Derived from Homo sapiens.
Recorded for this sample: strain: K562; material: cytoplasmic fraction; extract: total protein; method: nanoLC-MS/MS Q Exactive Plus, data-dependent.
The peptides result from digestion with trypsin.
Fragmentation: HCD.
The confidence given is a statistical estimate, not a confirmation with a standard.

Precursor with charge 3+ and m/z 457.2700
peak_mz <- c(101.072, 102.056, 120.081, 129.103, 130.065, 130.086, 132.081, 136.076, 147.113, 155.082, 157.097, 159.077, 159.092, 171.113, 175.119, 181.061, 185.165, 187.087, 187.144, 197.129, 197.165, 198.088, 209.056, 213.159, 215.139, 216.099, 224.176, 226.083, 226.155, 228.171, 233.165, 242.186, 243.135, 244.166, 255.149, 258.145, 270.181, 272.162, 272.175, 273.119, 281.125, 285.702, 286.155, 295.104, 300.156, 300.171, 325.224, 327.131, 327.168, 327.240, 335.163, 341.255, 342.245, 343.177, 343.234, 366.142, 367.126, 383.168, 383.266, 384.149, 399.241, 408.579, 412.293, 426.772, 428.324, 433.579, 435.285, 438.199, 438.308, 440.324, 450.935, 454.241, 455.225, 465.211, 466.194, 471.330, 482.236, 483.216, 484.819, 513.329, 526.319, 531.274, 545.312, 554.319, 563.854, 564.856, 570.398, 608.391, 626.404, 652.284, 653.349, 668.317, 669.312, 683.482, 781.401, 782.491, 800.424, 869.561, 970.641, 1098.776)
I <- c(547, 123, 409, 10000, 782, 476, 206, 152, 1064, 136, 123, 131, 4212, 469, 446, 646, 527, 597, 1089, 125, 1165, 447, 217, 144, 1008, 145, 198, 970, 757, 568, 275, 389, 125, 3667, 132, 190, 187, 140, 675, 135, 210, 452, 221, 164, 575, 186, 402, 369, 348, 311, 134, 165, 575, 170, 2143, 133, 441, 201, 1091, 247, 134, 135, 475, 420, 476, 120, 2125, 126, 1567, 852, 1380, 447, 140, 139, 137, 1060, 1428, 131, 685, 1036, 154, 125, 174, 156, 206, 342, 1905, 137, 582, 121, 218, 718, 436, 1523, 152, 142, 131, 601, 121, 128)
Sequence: QNTGVWLVKVPK at M+1
Estimated probability: 90%
Chemical formula: C64H105N17O16
Theoretical neutral mass: 1367.7925 Da
Share of listed intensity explained: 71%
Protein's organism: Homo sapiens
Neutral mass: 1368.788 Da (M+1 peak)
Residues whose order the peaks leave open: Q1-N2
Marked peaks: a1 at 101.072 | y1-H2O at 129.103 | y1-NH3 at 130.086 | y1 at 147.113 | int. GV at 157.097 | int. TG at 159.077 | immonium W at 159.092 | int. LV-CO at 185.165 | int. VP at 197.129 | int. NT-H2O at 198.088 | int. LV at 213.159 | int. NT at 216.099 | b2-NH3 at 226.083 | y2-H2O at 226.155 | int. VK at 228.171 | y2 at 244.166 | int. TGV at 258.145 | int. WL-CO at 272.175 | int. NTG at 273.119 | y5++ at 285.702 | int. VW at 286.155 | int. WL at 300.171 | y3-H2O at 325.224 | b3-NH3 at 327.131 | int. VKV at 327.240 | int. LVK at 341.255 | y6++ at 342.245 | int. GVW at 343.177 | y3 at 343.234 | b4-H2O at 383.168 | b4-NH3 at 384.149 | int. VWL at 399.241 | y7-NH3++ at 426.772 | y7++ at 435.285 | int. LVKV at 440.324 | p-H2O+++ at 450.935 | y4 at 471.330 | b5-H2O at 482.236 | b5-NH3 at 483.216 | y8++ at 484.819 | y9++ at 513.329 | b10-H2O++ at 554.319 | y10++ at 563.854 | y5 at 570.398 | b6-H2O at 668.317 | y6 at 683.482 | b7-H2O at 781.401 | y7 at 869.561